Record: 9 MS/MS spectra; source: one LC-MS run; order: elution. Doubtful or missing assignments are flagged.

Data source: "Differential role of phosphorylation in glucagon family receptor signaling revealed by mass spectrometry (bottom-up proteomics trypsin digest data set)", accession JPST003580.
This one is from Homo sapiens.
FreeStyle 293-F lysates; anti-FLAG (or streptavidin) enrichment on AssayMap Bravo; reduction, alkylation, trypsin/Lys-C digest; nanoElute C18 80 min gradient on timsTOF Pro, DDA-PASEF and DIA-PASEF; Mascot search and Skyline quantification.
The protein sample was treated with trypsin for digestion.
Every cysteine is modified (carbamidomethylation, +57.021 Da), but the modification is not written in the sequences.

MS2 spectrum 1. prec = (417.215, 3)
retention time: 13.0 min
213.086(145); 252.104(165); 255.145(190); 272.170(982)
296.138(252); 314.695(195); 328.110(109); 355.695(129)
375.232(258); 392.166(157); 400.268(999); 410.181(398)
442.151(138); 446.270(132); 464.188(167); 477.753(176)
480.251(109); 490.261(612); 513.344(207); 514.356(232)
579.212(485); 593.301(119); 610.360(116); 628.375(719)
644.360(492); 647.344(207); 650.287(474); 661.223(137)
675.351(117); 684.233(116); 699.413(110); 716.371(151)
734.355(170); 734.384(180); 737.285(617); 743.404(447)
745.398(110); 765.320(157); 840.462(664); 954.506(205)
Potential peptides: {"SAHNPDDIKPR": 0.99}
Labelled peaks: 272.170: y2 +PR | 400.268: y3 +K | 513.344: y4 +I | 628.375: y5 +D | 314.695: y5(2+) | 743.404: y6 +D | 840.462: y7 +P | 954.506: y8 +N | 477.753: y8(2+) | 296.138: b3 +SAH | 410.181: b4 +N | 737.285: b7 +PDD | 255.145: y2-NH3 | 610.360: y5-H2O | 392.166: b4-H2O | 213.086: PD internal | 464.188: HNPD internal

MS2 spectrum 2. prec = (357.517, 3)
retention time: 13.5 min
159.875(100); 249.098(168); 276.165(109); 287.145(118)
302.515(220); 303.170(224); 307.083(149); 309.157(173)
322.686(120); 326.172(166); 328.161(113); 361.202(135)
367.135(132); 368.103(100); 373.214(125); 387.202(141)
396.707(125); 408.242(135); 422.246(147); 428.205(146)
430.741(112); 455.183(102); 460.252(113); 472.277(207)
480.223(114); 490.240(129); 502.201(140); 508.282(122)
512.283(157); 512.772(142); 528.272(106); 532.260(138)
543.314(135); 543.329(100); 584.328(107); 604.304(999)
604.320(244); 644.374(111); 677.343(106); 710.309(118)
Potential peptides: none found

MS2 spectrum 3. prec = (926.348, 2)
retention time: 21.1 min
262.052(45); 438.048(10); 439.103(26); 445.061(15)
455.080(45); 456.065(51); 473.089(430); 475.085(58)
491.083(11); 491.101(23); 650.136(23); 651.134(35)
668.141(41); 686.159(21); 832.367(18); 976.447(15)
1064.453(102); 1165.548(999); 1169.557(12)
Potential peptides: none found

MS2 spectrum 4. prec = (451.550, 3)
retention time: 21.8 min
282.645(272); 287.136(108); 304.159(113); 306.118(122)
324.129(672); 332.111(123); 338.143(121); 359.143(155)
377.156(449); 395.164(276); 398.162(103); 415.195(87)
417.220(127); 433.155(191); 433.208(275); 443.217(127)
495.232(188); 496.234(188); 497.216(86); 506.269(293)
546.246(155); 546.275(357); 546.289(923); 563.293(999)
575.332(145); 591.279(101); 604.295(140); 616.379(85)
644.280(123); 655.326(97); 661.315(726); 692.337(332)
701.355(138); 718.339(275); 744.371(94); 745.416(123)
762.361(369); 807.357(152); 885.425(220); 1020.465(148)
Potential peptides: unidentified

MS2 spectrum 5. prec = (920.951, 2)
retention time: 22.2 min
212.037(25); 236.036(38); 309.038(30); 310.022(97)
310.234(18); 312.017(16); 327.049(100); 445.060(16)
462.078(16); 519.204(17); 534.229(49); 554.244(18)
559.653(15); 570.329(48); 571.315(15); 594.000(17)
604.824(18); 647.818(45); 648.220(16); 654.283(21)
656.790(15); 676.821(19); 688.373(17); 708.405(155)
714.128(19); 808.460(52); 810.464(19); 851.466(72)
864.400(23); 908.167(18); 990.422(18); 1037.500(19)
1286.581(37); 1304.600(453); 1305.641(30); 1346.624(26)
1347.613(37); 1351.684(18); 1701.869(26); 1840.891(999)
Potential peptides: {"LPQSSSSESSPPSPQPTK": 0.55, "something else": 0.45}
Labelled peaks: 570.329: y5 | 851.466: y8 +PPS | 864.400: y17(2+) | 990.422: b10 | 1840.891: parent

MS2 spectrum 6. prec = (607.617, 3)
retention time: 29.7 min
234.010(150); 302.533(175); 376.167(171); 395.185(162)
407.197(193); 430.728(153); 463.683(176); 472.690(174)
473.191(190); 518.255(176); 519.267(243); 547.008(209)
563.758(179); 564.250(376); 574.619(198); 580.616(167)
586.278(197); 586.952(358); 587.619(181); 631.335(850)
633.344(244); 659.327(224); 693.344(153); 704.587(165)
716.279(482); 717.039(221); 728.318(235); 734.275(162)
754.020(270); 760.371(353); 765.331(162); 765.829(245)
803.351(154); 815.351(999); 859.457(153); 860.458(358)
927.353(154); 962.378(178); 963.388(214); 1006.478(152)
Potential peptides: {"EERGDEVM[Oxidation]VELAENGK": 0.90}
Labelled peaks: 518.255: y5 | 631.335: y6 +L | 760.371: y7 +E | 859.457: y8 +V | 1006.478: y9 +M[Oxidation] | 716.279: b6 | 815.351: b7 +V | 962.378: b8 +M[Oxidation] | 472.690: b8-H2O(2+) | 473.191: b8-NH3(2+) | 586.278: parent-CH4SO(3+) | 963.388: b8 M+1

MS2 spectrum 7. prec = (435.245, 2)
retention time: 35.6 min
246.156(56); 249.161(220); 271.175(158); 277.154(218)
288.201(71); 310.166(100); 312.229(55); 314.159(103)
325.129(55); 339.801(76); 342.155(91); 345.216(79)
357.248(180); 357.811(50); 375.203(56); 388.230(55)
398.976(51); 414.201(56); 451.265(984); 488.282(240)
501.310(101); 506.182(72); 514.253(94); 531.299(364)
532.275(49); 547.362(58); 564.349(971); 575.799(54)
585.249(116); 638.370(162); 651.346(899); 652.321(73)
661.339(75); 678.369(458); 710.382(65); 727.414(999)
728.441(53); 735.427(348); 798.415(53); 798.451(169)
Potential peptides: {"AAYIYIR": 0.95}
Labelled peaks: 288.201: y2 +IR | 451.265: y3 +Y | 564.349: y4 +I | 727.414: y5 +Y | 798.451: y6 +A | 271.175: y2-NH3 | 710.382: y5-NH3 | 249.161: YI-CO internal | 277.154: YI internal

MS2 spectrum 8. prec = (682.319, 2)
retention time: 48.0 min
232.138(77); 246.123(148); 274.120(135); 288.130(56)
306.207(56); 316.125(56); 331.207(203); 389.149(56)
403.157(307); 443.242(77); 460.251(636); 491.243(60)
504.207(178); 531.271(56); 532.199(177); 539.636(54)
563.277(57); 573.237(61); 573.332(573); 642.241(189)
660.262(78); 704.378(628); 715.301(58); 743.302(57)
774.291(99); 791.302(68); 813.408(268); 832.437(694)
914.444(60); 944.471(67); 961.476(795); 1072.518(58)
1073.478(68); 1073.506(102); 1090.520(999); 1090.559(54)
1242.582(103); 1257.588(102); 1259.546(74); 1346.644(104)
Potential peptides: {"SWEEQMIEVGR": 0.99}
Labelled peaks: 232.138: y2 +GR | 331.207: y3 +V | 460.251: y4 +E | 573.332: y5 +I | 704.378: y6 +M | 832.437: y7 +Q | 961.476: y8 +E | 1090.520: y9 +E | 274.120: b2 +SW | 403.157: b3 +E | 532.199: b4 +E | 660.262: b5 +Q | 791.302: b6 +M | 1072.518: y9-H2O | 1073.506: y9-NH3 | 642.241: b5-H2O | 774.291: b6-NH3 | 246.123: a2 | 504.207: a4 | 389.149: EQM internal

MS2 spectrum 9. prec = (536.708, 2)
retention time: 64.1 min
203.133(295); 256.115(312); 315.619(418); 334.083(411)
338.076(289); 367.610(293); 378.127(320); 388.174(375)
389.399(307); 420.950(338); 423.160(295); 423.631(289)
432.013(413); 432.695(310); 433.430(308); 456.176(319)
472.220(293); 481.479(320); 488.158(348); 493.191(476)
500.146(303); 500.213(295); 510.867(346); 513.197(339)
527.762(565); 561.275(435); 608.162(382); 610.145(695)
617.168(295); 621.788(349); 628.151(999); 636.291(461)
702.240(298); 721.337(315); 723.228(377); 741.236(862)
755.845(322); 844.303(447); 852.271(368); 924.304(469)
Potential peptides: unassigned